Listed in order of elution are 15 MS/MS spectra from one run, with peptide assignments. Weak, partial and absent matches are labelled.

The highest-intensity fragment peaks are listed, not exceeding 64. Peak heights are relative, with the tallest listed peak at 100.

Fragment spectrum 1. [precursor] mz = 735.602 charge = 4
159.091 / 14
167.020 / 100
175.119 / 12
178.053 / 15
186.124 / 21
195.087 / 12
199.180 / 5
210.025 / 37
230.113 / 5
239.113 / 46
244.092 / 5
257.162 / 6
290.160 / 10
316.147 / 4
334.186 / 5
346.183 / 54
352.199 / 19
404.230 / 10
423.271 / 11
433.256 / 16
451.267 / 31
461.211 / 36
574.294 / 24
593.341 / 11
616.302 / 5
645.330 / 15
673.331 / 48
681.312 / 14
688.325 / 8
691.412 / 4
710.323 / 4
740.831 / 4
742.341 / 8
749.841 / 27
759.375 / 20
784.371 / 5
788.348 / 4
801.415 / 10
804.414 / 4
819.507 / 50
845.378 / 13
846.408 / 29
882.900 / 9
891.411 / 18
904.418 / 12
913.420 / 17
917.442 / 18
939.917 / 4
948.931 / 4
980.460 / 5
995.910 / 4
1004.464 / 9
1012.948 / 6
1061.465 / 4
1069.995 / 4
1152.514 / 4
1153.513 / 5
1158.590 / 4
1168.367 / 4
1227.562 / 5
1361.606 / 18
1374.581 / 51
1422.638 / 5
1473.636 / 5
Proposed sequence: GKATQSDLIENPWHGYSHASNAIDGNR with an M+1 precursor
Probability correct: 85%
Other contenders: GKATQSDLIEN[+0.9840]PWHGYSHASNAIDGNR - 15%
The extra dalton could be deamidation or an isotope peak.
Calculated monoisotopic mass: 2937.3754 Da
Explained intensity: 38%
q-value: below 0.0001
Peak assignments for the first candidate: 159.091 Imm-W, 175.119 y1, 186.124 b2, 257.162 b3, 346.183 y3, 461.211 y4, 574.294 y5, 645.330 y6, 681.312 y13(2+), 688.325 b7, 740.831 y14-18(2+), 742.341 y7-17, 749.841 y14(2+), 759.375 y7, 801.415 b8, 846.408 y8, 882.900 y16-17(2+), 891.411 y16(2+), 917.442 y9, 939.917 y17-17(2+), 1012.948 y18(2+), 1361.606 y13

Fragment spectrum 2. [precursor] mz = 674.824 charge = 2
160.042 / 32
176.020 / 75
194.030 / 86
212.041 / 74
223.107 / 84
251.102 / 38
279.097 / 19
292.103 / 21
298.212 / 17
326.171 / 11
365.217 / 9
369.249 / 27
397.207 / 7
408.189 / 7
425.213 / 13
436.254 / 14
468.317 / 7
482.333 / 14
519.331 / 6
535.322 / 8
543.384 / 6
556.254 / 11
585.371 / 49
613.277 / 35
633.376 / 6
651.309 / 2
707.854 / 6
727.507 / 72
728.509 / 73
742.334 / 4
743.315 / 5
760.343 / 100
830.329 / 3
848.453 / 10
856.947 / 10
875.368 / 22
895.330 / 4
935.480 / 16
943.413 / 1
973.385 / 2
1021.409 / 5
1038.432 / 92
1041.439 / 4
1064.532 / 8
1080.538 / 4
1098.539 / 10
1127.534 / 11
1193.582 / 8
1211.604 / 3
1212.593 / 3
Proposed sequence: SYYSSPEVAFAK
Probability correct: 90%
Calculated monoisotopic mass: 1347.6347 Da
Explained intensity: 17%
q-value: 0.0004
Peak assignments: 223.107 a2, 251.102 b2, 365.217 y3, 436.254 y4, 535.322 y5, 848.453 y8, 935.480 y9, 1080.538 y10-18, 1098.539 y10

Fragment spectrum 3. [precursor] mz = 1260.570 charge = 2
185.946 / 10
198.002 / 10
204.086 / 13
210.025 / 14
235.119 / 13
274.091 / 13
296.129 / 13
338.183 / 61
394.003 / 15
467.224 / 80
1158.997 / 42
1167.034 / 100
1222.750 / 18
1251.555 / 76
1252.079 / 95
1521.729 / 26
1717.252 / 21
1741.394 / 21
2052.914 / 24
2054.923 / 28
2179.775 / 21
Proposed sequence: GEPNNSGGREPC[+57.0215]IVINWGDEYR with an M+1 precursor
Probability correct: 60%
Peak assignments: 338.183 y2, 467.224 y3, 1167.034 y20(2+), 1251.555 prec-17(2+), 1521.729 y12, 2052.914 b19

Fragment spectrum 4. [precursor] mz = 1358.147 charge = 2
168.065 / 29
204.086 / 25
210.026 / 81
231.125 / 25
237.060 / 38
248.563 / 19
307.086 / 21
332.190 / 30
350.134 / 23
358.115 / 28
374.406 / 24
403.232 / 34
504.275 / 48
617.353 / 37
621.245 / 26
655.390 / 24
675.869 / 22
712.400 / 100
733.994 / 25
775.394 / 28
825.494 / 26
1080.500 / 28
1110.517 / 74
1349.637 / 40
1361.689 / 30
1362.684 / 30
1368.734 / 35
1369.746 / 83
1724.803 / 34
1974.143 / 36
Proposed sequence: AAYGEEELKHTYEIN[+0.9840]YADLTANAK
Probability correct: 70%
Other contenders: AAYGEEELKHTYEINYADLTANAK with an M+1 precursor - 15%
The extra dalton could be deamidation or an isotope peak.
Peak assignments for the first candidate: 332.190 y3, 350.134 int YGE, 403.232 y4, 504.275 y5, 617.353 y6, 621.245 b6, 1110.517 b10-18, 1349.637 prec-17(2+), 1724.803 y15

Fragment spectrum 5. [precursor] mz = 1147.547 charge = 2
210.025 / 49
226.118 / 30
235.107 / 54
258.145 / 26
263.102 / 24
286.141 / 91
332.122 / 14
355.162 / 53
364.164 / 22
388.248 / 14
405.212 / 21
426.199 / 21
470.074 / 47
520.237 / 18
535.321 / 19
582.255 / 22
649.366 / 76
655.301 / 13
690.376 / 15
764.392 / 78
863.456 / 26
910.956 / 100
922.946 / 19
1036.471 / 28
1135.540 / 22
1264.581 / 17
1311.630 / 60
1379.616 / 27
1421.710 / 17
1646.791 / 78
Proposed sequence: AVDFSQPQEAETQVN[+0.9840]NFIQK
Probability correct: 85%
Calculated monoisotopic mass: 2293.0863 Da
Explained intensity: 57%
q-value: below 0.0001
Peak assignments: 226.118 int QP, 235.107 int FS, 258.145 a3, 263.102 int DF, 286.141 b3, 355.162 int PQE, 388.248 y3, 426.199 int PQEA, 520.237 b5, 535.321 y4, 649.366 y5, 764.392 y6, 863.456 y7, 922.946 y16-17(2+), 1646.791 y14

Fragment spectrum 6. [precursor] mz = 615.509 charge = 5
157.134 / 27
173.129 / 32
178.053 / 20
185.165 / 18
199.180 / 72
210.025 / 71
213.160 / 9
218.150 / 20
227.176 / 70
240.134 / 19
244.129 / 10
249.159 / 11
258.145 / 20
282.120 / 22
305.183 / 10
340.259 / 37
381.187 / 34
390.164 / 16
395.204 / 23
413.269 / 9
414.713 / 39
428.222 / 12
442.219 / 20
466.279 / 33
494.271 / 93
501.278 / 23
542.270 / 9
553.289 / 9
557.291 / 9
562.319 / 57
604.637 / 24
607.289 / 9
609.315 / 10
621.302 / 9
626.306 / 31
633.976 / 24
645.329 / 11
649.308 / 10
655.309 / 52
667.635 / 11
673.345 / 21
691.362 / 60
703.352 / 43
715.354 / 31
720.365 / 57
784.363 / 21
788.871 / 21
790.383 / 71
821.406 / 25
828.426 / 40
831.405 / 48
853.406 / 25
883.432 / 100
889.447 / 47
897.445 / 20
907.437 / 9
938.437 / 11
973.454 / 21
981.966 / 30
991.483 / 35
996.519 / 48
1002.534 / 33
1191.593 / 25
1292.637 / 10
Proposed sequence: VGSHIPEYLLSGLEM[+15.9949]HTSLYHESGLSAK with an M+2 precursor
Probability correct: 98%
Calculated monoisotopic mass: 3070.5070 Da
Explained intensity: 58%
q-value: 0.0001
Peak assignments: 199.180 int LL-28, 218.150 y2, 227.176 int LL, 240.134 int LSG-18, 244.129 b3, 258.145 int LSG, 282.120 int GSH, 305.183 y3, 381.187 b4, 390.164 int PEY, 395.204 int GSHI, 414.713 y8(2+), 442.219 b8(2+), 466.279 a5, 494.271 b5, 562.319 y6, 673.345 y7-18, 691.362 y7, 715.354 y13(2+), 720.365 b7, 788.871 y14(2+), 828.426 y8, 853.406 y15(2+), 883.432 b8, 938.437 y17(2+), 973.454 y18-17(2+), 981.966 y18(2+), 991.483 y9, 996.519 b9, 1191.593 y11, 1292.637 y12

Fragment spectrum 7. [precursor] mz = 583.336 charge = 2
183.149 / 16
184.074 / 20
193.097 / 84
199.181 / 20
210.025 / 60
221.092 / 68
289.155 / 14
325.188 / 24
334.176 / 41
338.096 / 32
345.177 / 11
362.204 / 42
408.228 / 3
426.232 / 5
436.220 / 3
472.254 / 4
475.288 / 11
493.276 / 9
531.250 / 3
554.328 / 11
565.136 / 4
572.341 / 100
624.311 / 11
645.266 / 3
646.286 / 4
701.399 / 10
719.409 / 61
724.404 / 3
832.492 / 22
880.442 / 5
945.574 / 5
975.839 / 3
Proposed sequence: GYLLFPINTK
Probability correct: 99%
Calculated monoisotopic mass: 1164.6543 Da
Explained intensity: 70%
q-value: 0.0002
Peak assignments: 193.097 a2, 221.092 b2, 325.188 int PIN, 334.176 b3, 345.177 y3-17, 362.204 y3, 426.232 int PINT, 472.254 int FPIN, 475.288 y4, 554.328 y5-18, 572.341 y5, 701.399 y6-18, 719.409 y6, 832.492 y7, 945.574 y8

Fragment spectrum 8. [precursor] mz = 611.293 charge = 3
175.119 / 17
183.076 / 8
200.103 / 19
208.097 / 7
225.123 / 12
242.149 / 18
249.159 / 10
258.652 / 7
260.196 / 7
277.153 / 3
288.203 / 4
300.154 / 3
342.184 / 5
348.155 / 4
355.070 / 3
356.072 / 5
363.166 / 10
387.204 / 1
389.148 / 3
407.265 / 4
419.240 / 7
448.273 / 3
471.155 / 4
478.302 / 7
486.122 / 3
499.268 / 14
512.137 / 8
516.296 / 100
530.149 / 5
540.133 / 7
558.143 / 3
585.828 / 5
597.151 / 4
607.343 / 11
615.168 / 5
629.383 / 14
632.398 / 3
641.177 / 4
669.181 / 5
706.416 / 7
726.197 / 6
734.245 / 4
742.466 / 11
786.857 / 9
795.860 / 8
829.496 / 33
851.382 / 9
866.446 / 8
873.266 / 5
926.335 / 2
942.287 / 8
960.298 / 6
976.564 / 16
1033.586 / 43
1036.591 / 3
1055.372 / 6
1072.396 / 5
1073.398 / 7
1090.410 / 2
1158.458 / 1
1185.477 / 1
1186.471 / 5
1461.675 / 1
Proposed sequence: AQYISDGTEC[+57.0215]VEAFLK with an M+1 precursor
Probability correct: 90%
Calculated monoisotopic mass: 1829.8506 Da
Explained intensity: 15%
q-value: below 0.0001
Peak assignments: 183.076 b2-17, 200.103 b2, 260.196 y2, 363.166 b3, 407.265 y3, 478.302 y4, 607.343 y5, 706.416 y6, 866.446 y7

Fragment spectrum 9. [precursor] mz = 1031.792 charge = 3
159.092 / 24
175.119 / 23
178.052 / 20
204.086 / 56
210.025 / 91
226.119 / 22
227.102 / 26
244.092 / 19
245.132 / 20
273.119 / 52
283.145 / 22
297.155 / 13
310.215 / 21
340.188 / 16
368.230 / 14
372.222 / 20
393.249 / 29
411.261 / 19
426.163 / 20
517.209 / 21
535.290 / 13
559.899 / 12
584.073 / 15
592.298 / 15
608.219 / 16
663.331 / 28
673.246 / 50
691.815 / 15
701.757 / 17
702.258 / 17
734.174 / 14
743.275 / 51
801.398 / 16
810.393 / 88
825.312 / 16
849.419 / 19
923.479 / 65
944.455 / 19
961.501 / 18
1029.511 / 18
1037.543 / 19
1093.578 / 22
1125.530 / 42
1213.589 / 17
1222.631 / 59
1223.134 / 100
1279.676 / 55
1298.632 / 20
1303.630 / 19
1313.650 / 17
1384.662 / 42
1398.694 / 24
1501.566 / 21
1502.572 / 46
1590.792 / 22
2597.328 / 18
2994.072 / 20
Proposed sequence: HDTGC[+57.0215]TAGGGADNMGVFYDAGLLFETNTAK with an M+3 precursor
Probability correct: 85%
Other contenders: HDTGC[+57.0215]TAGGGADN[+0.9840]MGVFYDAGLLFETNTAK with an M+2 precursor - 5%
The extra dalton could be deamidation or an isotope peak.
Calculated monoisotopic mass: 3089.3495 Da
Explained intensity: 31%
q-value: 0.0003
Peak assignments for the first candidate: 244.092 int GAD, 426.163 int FYD, 663.331 y6, 673.246 b14(2+), 701.757 b15(2+), 702.258 b15(2+) M+1, 743.275 b7, 810.393 y7, 923.479 y8, 1093.578 y10, 1279.676 y12, 1501.566 b16, 1502.572 b16 M+1

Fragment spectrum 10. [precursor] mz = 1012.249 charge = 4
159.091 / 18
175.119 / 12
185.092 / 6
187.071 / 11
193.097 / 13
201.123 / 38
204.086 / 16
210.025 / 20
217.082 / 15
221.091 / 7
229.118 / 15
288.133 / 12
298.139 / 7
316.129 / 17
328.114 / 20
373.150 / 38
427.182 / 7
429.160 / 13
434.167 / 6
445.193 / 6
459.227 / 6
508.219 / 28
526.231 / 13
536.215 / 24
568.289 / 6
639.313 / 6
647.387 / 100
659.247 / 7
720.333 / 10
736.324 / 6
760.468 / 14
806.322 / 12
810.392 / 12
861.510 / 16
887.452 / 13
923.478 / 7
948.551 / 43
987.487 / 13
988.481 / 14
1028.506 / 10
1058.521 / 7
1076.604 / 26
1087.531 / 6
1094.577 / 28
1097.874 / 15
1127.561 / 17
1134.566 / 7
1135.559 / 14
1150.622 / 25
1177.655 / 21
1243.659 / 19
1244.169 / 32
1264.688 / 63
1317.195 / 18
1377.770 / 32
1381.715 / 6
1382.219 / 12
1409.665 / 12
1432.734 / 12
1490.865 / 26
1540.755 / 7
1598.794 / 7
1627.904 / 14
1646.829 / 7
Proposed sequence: EGFGYLSPDDTTEFWLGNEKMHLLSTQSTIPYVLR with an M+1 precursor
Probability correct: 98%
Calculated monoisotopic mass: 4043.9615 Da
Explained intensity: 67%
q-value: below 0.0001
Peak assignments: 159.091 Imm-W, 175.119 y1, 185.092 int SP, 187.071 b2, 193.097 int GY-28, 201.123 int LS, 217.082 int DT, 221.091 int GY, 316.129 b3-18, 328.114 int PDD, 373.150 b4-18, 429.160 int PDDT, 536.215 b5-18, 647.387 y5, 659.247 int PDDTTE, 736.324 b7-18, 760.468 y6, 861.510 y7, 948.551 y8, 1076.604 y9, 1097.874 y28(3+), 1150.622 y20(2+), 1177.655 y10, 1243.659 y21(2+), 1244.169 y21(2+) M+1, 1264.688 y11, 1317.195 y22(2+), 1377.770 y12, 1381.715 y23(2+), 1382.219 y23(2+) M+1, 1490.865 y13, 1627.904 y14

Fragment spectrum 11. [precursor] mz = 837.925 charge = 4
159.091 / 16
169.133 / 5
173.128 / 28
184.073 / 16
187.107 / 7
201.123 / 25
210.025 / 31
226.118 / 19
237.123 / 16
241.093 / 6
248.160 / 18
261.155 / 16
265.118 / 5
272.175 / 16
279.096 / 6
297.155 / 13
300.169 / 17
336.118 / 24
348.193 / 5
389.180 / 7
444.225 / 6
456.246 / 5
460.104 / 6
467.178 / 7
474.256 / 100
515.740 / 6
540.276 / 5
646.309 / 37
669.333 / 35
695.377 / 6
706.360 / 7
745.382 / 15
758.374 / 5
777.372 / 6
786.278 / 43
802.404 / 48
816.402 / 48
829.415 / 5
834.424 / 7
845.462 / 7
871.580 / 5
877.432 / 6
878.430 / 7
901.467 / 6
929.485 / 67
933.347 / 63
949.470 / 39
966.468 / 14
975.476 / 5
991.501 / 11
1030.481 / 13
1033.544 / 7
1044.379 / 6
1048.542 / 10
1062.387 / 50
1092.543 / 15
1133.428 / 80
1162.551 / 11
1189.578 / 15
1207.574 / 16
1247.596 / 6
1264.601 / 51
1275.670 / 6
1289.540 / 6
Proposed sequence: SLLGYSTSALDQTDDKLLDVYVFGVGDNVNK with an M+2 precursor
Probability correct: 60%
Peak assignments: 173.128 a2, 201.123 b2, 261.155 y2, 646.309 y6, 745.382 y7, 802.404 y8, 949.470 y9, 1048.542 y10

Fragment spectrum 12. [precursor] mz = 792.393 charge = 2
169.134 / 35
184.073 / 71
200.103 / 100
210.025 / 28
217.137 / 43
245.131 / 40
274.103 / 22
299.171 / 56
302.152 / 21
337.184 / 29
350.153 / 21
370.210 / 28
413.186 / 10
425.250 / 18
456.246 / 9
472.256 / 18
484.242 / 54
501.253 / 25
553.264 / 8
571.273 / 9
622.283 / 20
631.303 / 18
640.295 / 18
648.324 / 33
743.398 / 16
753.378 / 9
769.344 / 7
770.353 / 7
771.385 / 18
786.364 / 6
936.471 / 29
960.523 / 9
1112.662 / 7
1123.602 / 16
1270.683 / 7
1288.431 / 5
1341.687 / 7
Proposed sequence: AQVAMFPLSGESSLF
Probability correct: 90%
Calculated monoisotopic mass: 1582.7701 Da
Explained intensity: 47%
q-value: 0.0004
Peak assignments: 200.103 b2, 274.103 int SGE, 299.171 b3, 302.152 int VAM, 350.153 int AMF, 370.210 b4, 484.242 int PLSGE, 501.253 b5, 571.273 int PLSGES, 631.303 b6-17, 648.324 b6, 936.471 y9

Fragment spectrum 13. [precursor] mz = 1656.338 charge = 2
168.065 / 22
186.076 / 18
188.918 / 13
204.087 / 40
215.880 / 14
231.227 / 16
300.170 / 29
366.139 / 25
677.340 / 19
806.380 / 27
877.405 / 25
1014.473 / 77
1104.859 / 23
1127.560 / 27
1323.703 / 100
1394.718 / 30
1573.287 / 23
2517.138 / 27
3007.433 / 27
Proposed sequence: WLILNTQQPDGIFNEFAPVIHAEMTGNVR with an M+1 precursor
Probability correct: 80%
Peak assignments: 300.170 b2, 677.340 y6, 806.380 y7, 1014.473 y9, 1127.560 y10, 1394.718 y13

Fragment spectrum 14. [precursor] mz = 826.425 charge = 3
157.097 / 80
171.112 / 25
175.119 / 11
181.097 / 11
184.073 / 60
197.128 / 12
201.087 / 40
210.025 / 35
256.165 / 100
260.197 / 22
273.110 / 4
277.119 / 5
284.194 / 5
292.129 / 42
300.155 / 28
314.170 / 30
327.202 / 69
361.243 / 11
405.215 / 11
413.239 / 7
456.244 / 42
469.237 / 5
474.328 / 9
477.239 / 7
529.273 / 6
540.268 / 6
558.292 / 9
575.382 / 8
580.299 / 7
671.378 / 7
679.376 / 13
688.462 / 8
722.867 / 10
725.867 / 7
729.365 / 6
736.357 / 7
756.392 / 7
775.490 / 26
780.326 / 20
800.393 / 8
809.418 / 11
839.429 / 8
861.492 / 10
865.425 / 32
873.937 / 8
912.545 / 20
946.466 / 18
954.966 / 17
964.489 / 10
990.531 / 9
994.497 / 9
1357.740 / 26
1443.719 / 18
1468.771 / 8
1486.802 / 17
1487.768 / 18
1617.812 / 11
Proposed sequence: [+43.0058]-LVAELYQMETENTHSLTLTLK
Probability correct: 90%
Calculated monoisotopic mass: 2476.2519 Da
Explained intensity: 64%
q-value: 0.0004
Peak assignments: 157.097 b1, 171.112 int VA, 201.087 int AE, 256.165 b2, 260.197 y2, 292.129 int YQ, 300.155 int VAE, 314.170 int AEL, 327.202 b3, 361.243 y3, 405.215 int LYQ, 413.239 int VAEL, 456.244 b4, 474.328 y4, 575.382 y5, 679.376 y12(2+), 688.462 y6, 775.490 y7, 800.393 y14-18(2+), 809.418 y14(2+), 912.545 y8, 946.466 y16-17(2+), 954.966 y16(2+), 1357.740 y12, 1468.771 y13-18, 1617.812 y14

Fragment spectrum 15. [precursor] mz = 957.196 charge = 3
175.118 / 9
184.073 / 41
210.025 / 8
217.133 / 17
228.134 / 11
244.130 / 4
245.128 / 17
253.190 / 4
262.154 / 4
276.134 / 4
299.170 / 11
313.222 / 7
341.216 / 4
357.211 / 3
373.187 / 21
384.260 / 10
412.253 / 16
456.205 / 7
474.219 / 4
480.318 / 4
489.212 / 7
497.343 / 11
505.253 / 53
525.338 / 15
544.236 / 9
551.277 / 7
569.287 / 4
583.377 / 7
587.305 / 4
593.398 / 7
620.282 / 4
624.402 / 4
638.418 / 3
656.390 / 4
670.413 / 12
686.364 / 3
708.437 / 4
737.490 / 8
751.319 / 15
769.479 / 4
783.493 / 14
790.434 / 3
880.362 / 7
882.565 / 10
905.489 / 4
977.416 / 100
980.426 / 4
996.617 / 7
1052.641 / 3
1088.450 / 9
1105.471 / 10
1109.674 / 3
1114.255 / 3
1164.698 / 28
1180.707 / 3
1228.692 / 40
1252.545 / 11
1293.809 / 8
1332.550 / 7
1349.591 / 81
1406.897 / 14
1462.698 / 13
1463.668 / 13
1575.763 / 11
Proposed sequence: LALGGILVSLDKLLLPFQPEMDGC[+57.0215]IR with an M+1 precursor
Probability correct: 99%
Calculated monoisotopic mass: 2867.5653 Da
Explained intensity: 64%
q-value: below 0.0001
Peak assignments: 175.118 y1, 217.133 int PF-28, 228.134 int LGG, 244.130 int DK, 245.128 int PF, 276.134 int FQ, 299.170 int ALGG, 341.216 int LGGI, 357.211 int LDK, 373.187 int PFQ, 384.260 a5, 412.253 b5, 489.212 y8(2+), 497.343 a6, 505.253 y4, 525.338 b6, 544.236 y9-18(2+), 620.282 y5, 638.418 b7, 737.490 b8, 751.319 y6, 880.362 y7, 977.416 y8, 1052.641 b11, 1088.450 y9-17, 1105.471 y9, 1252.545 y10, 1293.809 b13, 1349.591 y11, 1406.897 b14, 1575.763 y13

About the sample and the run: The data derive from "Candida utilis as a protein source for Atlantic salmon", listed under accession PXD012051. Organism of origin: Salmo salar. Sample details: material: blood plasma. Digestion enzyme: trypsin. MS instrument: Q Exactive.